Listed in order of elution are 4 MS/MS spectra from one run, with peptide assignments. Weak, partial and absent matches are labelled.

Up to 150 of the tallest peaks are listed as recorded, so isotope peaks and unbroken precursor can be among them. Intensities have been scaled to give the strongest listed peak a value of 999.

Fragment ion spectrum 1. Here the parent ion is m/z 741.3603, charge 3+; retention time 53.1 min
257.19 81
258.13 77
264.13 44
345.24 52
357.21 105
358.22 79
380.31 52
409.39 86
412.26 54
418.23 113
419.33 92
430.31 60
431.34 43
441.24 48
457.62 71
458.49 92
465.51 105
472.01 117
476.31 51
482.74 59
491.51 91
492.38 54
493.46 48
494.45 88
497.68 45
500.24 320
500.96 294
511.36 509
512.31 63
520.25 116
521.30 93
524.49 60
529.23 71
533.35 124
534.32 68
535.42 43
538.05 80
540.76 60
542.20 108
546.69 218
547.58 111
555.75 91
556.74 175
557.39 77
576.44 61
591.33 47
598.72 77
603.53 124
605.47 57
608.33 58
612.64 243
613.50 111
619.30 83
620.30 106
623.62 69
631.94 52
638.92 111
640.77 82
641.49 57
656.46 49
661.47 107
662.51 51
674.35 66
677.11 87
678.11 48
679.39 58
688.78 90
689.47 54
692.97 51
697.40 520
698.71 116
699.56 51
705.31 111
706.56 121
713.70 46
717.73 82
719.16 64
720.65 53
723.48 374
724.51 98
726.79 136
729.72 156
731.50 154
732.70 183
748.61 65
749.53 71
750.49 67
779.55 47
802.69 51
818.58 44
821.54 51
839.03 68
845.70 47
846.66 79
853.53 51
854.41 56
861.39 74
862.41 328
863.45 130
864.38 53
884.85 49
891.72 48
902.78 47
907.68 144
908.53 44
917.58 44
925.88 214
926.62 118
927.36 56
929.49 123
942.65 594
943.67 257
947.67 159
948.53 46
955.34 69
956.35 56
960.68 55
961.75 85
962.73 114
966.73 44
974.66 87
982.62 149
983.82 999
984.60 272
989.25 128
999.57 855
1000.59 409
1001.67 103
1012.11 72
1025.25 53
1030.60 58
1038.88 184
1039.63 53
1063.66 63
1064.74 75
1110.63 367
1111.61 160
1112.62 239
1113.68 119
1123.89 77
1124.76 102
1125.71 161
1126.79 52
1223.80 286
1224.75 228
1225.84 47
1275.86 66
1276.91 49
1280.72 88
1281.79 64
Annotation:
409.39  y3
603.53  y5
731.50  y7
845.70  y8
942.65  y9
472.01  y9++
999.57  y10
1112.62  y11
1275.86  y12
862.41  y16++
983.82  y19++
257.19  b2
846.66  b8
947.67  b9
1110.63  b10
555.75  b10++
1223.80  b11
612.64  b11++
1280.72  b12
907.68  b18++
989.25  b19++
929.49  b9-H2O
500.24  b5 or y10++
1038.88  b20++ or y20-H2O++
943.67  y9 isotope
948.53  b9 isotope
1000.59  y10 isotope
1111.61  b10 isotope
1113.68  y11 isotope
1224.75  b11 isotope
1276.91  y12 isotope
1281.79  b12 isotope
Candidate: (+57.02)-AKDGASC(+57.02)VTYIGPNGAGHYVK (prob. 0.55)

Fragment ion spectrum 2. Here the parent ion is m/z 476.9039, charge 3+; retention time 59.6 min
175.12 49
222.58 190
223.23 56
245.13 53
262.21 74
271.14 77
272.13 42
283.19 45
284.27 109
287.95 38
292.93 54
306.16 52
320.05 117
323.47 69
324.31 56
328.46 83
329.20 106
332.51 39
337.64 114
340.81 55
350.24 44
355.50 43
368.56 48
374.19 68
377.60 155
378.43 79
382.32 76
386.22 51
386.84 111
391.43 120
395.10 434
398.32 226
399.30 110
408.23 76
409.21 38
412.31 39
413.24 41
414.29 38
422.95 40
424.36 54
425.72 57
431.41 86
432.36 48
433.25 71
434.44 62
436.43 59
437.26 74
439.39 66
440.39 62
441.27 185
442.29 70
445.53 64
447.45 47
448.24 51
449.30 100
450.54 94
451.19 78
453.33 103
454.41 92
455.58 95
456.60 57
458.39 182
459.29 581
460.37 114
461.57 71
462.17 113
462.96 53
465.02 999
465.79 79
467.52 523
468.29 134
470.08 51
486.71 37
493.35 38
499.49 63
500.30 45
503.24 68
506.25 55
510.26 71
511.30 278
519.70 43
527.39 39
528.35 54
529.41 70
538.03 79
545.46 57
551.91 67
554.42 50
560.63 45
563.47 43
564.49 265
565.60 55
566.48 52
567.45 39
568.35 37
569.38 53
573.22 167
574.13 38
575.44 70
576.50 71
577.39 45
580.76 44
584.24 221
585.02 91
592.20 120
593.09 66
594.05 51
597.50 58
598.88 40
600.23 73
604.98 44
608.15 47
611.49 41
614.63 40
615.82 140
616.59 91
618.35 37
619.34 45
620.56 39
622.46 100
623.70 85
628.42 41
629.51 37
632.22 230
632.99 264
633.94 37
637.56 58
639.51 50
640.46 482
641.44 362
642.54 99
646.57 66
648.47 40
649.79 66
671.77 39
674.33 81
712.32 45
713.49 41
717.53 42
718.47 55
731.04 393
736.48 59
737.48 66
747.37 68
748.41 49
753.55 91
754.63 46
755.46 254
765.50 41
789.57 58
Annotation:
382.32  y3
511.30  y4
640.46  y5
755.46  y6
284.27  b2
431.41  b3
545.46  b4
674.33  b5
337.64  b5++
395.10  b6++
Candidate: FK(+8.01)FNEDEENLK(+8.01) (prob. 0.99)
Formula: C51[13C]12H93N11[15N]4O22 | Species: Staphylococcus aureus

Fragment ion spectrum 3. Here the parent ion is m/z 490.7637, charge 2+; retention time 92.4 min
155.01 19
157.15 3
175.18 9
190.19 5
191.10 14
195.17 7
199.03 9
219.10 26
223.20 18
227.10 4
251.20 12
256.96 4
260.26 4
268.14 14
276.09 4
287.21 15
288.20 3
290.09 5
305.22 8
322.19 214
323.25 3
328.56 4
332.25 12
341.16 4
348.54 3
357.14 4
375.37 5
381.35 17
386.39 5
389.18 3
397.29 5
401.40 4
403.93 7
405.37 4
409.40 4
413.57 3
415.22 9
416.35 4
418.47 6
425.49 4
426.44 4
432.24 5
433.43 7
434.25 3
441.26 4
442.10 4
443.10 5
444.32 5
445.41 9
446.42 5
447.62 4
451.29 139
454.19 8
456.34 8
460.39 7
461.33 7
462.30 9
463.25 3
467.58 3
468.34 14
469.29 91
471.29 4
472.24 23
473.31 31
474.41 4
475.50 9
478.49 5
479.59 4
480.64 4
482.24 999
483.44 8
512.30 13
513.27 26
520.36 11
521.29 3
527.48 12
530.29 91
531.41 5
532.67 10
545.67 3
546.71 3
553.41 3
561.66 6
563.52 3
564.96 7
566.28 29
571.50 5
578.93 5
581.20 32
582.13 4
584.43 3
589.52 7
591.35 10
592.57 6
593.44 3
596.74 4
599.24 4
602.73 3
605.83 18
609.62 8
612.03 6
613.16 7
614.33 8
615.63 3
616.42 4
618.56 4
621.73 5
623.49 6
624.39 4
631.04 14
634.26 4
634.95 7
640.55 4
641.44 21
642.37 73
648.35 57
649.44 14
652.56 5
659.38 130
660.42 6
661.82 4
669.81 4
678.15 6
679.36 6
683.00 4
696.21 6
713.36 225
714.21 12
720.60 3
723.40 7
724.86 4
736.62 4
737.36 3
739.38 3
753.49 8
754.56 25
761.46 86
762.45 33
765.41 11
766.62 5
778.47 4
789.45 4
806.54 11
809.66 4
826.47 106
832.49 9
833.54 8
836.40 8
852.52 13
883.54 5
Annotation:
322.19  y2
451.29  y3
566.28  y4
713.36  y5
826.47  y6
530.29  b4
659.38  b5
513.27  b4-NH3
641.44  b5-H2O
642.37  b5-NH3
482.24  precursor-H2O++
531.41  b4 isotope
660.42  b5 isotope
714.21  y5 isotope
Candidate: (+26.02)-KLFDEFR (prob. 0.85)
Species: Staphylococcus aureus

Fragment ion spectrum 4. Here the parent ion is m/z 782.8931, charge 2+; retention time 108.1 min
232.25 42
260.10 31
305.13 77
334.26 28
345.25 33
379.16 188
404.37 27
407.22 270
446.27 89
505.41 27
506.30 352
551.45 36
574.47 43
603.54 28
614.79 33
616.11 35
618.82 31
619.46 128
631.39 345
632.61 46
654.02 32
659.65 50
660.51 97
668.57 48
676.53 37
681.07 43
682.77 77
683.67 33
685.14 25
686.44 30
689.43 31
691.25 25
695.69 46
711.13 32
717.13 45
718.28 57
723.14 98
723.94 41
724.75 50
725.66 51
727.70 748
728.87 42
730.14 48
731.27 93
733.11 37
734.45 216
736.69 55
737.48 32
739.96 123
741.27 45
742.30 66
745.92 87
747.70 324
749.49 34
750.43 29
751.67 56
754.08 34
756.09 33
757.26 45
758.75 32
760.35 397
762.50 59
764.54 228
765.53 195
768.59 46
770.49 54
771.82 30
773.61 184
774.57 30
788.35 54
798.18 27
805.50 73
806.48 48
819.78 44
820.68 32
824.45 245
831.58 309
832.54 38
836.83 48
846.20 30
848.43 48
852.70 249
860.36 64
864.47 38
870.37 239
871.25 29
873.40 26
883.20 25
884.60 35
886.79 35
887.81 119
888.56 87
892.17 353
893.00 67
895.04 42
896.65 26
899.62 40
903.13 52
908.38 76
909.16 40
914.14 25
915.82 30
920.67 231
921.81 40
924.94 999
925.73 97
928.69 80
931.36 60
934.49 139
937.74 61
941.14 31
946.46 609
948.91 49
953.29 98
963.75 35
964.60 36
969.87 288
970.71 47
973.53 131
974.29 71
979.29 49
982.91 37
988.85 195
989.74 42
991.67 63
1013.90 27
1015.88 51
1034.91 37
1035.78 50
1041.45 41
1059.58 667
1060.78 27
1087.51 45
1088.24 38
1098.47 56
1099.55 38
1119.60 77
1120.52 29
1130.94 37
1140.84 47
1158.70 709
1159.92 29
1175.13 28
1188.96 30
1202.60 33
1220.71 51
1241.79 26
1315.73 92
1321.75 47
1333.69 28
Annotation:
232.25  y2
345.25  y3
446.27  y4
574.47  y5
631.39  y6
760.35  y7
831.58  y8
946.46  y9
1059.58  y10
1158.70  y11
1321.75  y12
407.22  b2
506.30  b3
619.46  b4
734.45  b5
805.50  b6
934.49  b7
1119.60  b9
1333.69  b11
973.53  b8-H2O
1202.60  b10-H2O
1315.73  b11-H2O
379.16  a2
806.48  b6 isotope
832.54  y8 isotope
1120.52  b9 isotope
Candidate: (+57.02)-WYVIDAEGQTLGR (prob. 0.90)
Formula: C70H105N19O22 | Species: Staphylococcus aureus

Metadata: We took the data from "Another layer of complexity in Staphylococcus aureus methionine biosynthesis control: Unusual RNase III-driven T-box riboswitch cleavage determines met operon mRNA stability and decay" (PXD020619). Biological source: Staphylococcus aureus subsp. aureus str. Newman. The digest was prepared with trypsin. The peptide ions were fragmented by CID. MS2 resolution: low (0.5 m/z tolerance).